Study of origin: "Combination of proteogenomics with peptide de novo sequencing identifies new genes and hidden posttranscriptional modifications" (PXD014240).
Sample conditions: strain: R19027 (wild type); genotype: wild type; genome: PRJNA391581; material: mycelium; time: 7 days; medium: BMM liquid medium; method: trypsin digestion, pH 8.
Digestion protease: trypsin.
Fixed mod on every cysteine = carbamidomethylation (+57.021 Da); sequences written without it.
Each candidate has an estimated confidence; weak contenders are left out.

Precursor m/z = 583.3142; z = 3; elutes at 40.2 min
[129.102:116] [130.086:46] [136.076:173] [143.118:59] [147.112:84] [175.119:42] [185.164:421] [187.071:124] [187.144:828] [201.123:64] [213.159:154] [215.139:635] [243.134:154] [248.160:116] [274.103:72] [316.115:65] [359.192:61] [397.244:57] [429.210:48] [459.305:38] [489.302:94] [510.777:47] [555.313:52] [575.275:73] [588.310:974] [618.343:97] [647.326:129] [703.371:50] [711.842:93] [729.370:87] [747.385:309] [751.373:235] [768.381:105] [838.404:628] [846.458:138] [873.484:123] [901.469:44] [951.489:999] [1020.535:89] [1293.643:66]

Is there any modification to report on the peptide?
The answer is no.

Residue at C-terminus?
Lysine [K].

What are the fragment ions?
y1-H2O at 129.102, y1-NH3 at 130.086, y1 at 147.112, a2 at 185.164, y2-NH3 at 201.123, b2 at 213.159, y9(2+) at 510.777, y5 at 575.275, y12(2+) at 647.326, y6 at 703.371, y13(2+) at 711.842, y14(2+) at 768.381, y8 at 873.484, y9 at 1020.535, y12 at 1293.643

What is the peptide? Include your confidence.
VIIESGEFGLKNDQAK
Match confidence: firm
Other possibilities: none
Further peaks fit a co-eluting peptide: TILSYPASTGR (2+, m/z 583.31): y1 at 175.119, b2 at 215.139, y6 at 588.310, y7 at 751.373, y8 at 838.404, y9 at 951.489